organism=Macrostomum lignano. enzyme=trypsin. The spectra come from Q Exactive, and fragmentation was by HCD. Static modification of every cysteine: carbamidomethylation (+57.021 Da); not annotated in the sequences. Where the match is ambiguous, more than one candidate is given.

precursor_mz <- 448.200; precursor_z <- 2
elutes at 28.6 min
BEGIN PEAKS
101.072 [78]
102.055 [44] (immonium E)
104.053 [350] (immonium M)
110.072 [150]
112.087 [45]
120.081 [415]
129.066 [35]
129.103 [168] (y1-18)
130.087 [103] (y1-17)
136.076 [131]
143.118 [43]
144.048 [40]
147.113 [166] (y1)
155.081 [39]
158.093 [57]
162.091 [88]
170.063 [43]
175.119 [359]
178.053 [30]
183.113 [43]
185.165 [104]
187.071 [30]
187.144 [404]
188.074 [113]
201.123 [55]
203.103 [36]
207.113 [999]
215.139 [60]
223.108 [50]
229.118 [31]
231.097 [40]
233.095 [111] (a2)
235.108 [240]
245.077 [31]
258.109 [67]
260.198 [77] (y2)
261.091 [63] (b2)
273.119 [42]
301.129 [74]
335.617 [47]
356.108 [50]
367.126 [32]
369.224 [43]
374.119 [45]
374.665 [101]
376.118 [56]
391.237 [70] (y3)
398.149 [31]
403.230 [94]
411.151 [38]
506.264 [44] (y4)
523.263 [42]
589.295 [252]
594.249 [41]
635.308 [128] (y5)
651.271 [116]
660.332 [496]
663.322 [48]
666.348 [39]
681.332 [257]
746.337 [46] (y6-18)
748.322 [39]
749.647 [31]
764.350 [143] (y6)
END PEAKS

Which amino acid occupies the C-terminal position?
K, that is, lysine.

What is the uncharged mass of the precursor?
Subtract 1.00728 from the m/z and multiply the result by 2: 894.385 Da.

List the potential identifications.
1. MEEDMLK: secure

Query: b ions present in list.
b2.

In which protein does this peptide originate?
Stathmin (A0A1I8HPD2), residues 86 to 92; the same sequence is also encoded elsewhere (other genes: 1).

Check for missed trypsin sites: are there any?
No site was missed.

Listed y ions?
y1, y2, y3, y4, y5 and y6.